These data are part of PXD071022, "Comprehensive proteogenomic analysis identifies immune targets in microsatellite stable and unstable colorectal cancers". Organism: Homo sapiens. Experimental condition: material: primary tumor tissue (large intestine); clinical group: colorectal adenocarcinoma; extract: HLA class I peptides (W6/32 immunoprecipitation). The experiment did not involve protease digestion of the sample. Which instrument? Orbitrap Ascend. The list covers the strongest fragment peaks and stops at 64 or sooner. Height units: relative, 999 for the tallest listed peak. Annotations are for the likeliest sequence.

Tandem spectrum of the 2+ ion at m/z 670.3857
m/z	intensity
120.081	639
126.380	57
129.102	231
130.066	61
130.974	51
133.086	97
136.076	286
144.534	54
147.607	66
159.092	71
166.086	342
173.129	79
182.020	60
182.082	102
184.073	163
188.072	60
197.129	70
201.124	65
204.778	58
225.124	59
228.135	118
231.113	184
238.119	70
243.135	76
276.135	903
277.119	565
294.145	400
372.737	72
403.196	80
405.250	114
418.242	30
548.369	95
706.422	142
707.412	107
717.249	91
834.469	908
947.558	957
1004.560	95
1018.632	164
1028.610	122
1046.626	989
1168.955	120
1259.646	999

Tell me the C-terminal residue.
Phenylalanine, F.

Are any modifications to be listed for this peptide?
None.

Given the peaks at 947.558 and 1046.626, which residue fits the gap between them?
The spacing comes out at 99.068. That corresponds to valine (V), residue mass 99.068.

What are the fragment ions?
120.081 = imm(F), 136.076 = imm(Y), 166.086 = y1, 173.129 = SL-CO internal, 201.124 = SL internal, 228.135 = VQ internal, 276.135 = y2-H2O, 277.119 = y2-NH3, 294.145 = y2, 405.250 = b3, 834.469 = b7, 947.558 = b8, 1018.632 = a9, 1028.610 = b9-H2O, 1046.626 = b9

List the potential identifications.
KYLTSLQLVQF [0.98]